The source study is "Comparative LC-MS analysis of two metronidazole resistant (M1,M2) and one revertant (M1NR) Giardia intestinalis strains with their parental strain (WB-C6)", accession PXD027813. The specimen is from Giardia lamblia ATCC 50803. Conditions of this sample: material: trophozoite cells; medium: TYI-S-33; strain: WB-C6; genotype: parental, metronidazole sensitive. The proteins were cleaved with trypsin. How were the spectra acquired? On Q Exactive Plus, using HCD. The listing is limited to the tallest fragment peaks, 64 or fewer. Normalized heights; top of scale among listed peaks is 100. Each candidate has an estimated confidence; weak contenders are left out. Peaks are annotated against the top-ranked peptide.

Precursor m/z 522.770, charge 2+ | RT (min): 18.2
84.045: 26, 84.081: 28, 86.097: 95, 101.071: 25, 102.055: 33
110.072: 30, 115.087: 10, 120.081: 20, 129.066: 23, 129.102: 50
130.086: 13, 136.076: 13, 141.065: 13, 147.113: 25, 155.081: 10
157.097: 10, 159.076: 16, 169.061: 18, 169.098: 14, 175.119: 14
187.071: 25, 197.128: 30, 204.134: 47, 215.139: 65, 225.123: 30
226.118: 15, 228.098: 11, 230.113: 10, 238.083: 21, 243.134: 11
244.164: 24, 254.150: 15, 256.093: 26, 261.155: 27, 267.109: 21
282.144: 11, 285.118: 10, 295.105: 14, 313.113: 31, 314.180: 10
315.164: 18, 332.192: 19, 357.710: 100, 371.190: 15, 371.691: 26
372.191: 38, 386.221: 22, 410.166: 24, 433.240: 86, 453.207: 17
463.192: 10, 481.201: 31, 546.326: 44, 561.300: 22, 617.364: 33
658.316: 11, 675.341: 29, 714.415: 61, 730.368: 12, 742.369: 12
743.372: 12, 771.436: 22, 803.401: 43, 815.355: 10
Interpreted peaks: 147.113 (y(1)), 204.134 (y(2)), 332.192 (y(3)), 433.240 (y(4)), 546.326 (y(5)), 617.364 (y(6)), 714.415 (y(7)), 357.710 (y(7)++), 771.436 (y(8)), 386.221 (y(8)++), 187.071 (b(2)), 129.102 (y(1)-H2O), 130.086 (y(1)-NH3), 314.180 (y(3)-H2O), 315.164 (y(3)-NH3), 169.061 (b(2)-H2O), 256.093 (b(3)-H2O), 313.113 (b(4)-H2O), 410.166 (b(5)-H2O), 481.201 (b(6)-H2O), 102.055 (a(1)), 159.076 (a(2)), 155.081 (int. GP), 169.098 (int. PA), 197.128 (int. LT-H2O), 215.139 (int. LT), 226.118 (int. GPA), 230.113 (int. TQ), 84.045 (immonium E-H2O), 84.081 (immonium K-NH3), 86.097 (immonium L/I), 101.071 (immonium Q)
What it could be:
#1 EGSGPALTQGK, very high, 99%
Modifications: none; Monoisotopic mass: 1043.5247 Da; Bond coverage: 9 of 10; Species: Giardia intestinalis